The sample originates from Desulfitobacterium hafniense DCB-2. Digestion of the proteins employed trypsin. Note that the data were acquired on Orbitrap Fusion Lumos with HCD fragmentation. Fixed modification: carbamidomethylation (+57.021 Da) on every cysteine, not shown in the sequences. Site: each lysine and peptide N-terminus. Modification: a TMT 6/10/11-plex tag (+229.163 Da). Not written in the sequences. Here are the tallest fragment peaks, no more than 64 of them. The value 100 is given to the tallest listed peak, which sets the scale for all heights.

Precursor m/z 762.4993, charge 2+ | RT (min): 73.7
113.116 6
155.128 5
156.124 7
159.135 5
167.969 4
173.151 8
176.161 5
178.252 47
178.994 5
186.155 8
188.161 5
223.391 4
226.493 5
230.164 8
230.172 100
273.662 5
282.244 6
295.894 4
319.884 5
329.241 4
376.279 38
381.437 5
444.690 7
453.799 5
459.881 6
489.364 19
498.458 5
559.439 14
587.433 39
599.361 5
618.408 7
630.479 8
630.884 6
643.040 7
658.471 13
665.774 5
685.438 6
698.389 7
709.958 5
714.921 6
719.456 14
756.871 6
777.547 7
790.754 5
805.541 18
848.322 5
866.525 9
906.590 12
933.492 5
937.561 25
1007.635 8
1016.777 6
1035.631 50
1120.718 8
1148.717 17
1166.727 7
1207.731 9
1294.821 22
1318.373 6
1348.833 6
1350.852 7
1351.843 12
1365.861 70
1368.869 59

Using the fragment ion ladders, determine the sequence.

Precursor m/z = 762.4993, charge = 2+, neutral mass = 1522.984 Da.

With water plus a proton (19.018) as the starting point, the y ladder from the C-terminus reads:
y1 376.279: +357.261 = K(+229.16)
y2 489.364: +113.085 = L/I
y3 618.408: +129.044 = E
y4 719.456: +101.048 = T
y5 866.525: +147.069 = F
y6 937.561: +71.036 = A
Subtract the last y ion from the whole peptide (MH+): 586.43 = K(+229.16) with the terminal +229.16

Starting from a proton (1.007), the b series reads from the N-terminus:
b1 587.433: +586.426 = K(+229.16) with the terminal +229.16
b2 658.471: +71.038 = A
b3 805.541: +147.070 = F
b4 906.590: +101.049 = T
b5 1035.631: +129.041 = E
b6 1148.717: +113.086 = L/I
Gap between the last b ion and the whole peptide (MH+, less water): 357.26 = K(+229.16)

Matched peptide: KAFTEIK. Calculated mass: 1522.969 Da. The masses do not tell L from I, so that choice is not read from the ladders.

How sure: very high
Explained peaks:
376.279 y1
489.364 y2
618.408 y3
719.456 y4
866.525 y5
937.561 y6
587.433 b1
658.471 b2
805.541 b3
906.590 b4
453.799 b4++
1035.631 b5
1148.717 b6
559.439 a1
630.479 a2
777.547 a3
1007.635 a5
1120.718 a6
230.172 whole tag